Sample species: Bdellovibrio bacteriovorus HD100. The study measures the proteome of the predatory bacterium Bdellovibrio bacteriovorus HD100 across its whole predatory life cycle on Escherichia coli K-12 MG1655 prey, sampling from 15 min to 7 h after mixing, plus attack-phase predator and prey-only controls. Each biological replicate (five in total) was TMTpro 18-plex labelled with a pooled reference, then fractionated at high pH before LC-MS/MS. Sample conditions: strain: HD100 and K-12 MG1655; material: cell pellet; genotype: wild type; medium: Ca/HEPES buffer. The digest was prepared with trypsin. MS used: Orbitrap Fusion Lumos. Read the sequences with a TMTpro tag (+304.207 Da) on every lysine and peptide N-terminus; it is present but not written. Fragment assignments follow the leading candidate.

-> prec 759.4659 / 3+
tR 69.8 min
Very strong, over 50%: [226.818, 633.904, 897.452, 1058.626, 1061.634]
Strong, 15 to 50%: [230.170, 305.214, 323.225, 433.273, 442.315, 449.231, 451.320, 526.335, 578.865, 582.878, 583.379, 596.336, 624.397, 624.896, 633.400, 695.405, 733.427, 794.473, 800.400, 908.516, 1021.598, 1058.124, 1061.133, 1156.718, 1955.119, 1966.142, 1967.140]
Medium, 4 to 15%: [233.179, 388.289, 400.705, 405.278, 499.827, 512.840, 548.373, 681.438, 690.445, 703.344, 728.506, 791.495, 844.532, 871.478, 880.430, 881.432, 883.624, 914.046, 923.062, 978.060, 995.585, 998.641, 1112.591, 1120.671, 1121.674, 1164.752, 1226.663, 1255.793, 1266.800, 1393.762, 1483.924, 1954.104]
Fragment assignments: 451.320 y1, 883.624 y2, 442.315 y2 2+, 998.641 y3, 499.827 y3 2+, 1156.718 y5, 578.865 y5 2+, 1255.793 y6, 791.495 y9 2+, 433.273 b1, 596.336 b2, 695.405 b3, 794.473 b4, 908.516 b5, 1021.598 b6, 1120.671 b7, 1393.762 b10, 914.046 y11-NH3 2+, 405.278 a1, 305.214 intact tag, 1121.674 b7 isotope
Likeliest peptide: QYVVNLVSADKK
Reliability: very strong
PTMs: only the fixed ones | Precursor error: +1.6 ppm | Matched intensity: 31% | Source protein: Putative hemolysins (hylB, Q6ML51) | Residues: 190-201 | Organism: Bdellovibrio bacteriovorus